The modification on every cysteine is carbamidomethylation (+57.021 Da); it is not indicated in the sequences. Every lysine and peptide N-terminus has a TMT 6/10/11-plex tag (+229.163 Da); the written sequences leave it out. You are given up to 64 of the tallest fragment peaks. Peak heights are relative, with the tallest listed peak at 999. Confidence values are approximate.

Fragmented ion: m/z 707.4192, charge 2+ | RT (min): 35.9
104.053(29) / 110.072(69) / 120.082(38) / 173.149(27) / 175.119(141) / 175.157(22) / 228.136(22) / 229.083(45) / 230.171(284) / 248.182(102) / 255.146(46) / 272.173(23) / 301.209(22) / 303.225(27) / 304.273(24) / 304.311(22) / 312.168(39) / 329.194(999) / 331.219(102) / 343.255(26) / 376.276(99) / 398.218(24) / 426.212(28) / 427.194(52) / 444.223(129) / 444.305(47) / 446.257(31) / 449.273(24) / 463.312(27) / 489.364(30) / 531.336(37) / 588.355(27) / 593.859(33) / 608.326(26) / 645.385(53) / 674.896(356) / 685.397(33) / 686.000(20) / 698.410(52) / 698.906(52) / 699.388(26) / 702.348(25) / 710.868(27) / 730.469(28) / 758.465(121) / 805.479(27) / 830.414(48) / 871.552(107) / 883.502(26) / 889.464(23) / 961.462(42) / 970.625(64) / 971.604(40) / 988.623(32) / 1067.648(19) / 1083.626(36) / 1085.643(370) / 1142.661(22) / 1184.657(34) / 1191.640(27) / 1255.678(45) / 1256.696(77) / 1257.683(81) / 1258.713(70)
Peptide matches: {"TLSGGIIVN[Deamidated]GPR": "99%"}
Modifications: deamidation on N9; Chemical formula: C59[13C]4H109N16[15N]O19; Calculated mass: 1412.8190 Da; Mass error: +3.4 ppm; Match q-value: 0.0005; From protein: Guanylate-binding protein 2 (Gbp2, Q63663); Species: Rattus norvegicus; Measured neutral mass: 1412.824 Da
Marked peaks: {"y1+": 175.119, "int(GGI)": 228.136, "whole tag": 230.171, "y2-NH3+": 255.146, "y2+": 272.173, "a1+": 303.225, "y3-NH3+": 312.168, "y3+": 329.194, "b1+": 331.219, "y4-H2O+": 426.212, "y4-NH3+": 427.194, "y4+": 444.223, "b2+": 444.305, "b3+": 531.336, "b4+": 588.355, "b5+": 645.385, "prec-H2O++": 698.410, "prec-NH3++": 698.906, "a6+": 730.469, "b6+": 758.465, "b7+": 871.552, "y9+": 883.502, "b8+": 970.625, "b9-H2O+": 1067.648, "y11+": 1083.626, "b9+": 1085.643, "b10+": 1142.661}

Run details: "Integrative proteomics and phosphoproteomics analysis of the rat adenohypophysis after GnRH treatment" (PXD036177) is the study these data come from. Origin (species): Rattus norvegicus. Sample conditions: material: adenohypophysis; multiplexed conditions: negative control and GnRH (gonadorelin) treated. Enzyme: trypsin. Instrument: Q Exactive HF; fragmentation: HCD.